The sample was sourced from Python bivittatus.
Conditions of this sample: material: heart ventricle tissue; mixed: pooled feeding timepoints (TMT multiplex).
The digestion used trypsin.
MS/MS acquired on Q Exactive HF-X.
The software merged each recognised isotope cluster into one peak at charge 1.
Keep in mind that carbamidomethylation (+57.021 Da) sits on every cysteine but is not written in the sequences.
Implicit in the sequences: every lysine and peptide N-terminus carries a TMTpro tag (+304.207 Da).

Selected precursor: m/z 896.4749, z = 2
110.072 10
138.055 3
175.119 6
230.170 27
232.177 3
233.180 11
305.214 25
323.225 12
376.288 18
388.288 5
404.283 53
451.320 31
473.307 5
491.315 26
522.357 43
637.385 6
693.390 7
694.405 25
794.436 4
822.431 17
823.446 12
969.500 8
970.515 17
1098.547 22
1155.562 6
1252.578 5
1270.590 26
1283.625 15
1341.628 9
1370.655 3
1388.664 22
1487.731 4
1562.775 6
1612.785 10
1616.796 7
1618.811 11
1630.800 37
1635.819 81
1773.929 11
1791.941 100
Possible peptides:
1. VSW(+15.99)EFEGDAK (prob. 0.90)
Modifications: oxidation on W3
Chemical formula: C69[13C]14H124N14[15N]4O25
Mass error: +0.9 ppm
Explained intensity: 67%
Backbone bonds with an ion: 9 of 9
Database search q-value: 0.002
Source protein: Titin (TTN, A0A9F5I8Y1)
Taxon: Python bivittatus
Order not shown by the fragments: none
Peaks accounted for: 1791.941 is prec, 404.283 is b1, 522.357 is y2, 451.320 is y1, 1270.590 is b8, 491.315 is b2, 305.214 is tag ion, 694.405 is y4, 1098.547 is b6, 1388.664 is y9, 376.288 is a1, 822.431 is b4, 970.515 is y6, 1283.625 is y8-H2O, 823.446 is y5, 1341.628 is b9, 969.500 is b5, 693.390 is b3, 1155.562 is b7, 637.385 is y3, 473.307 is b2-H2O, 1252.578 is b8-H2O, 794.436 is a4, 1370.655 is y9-H2O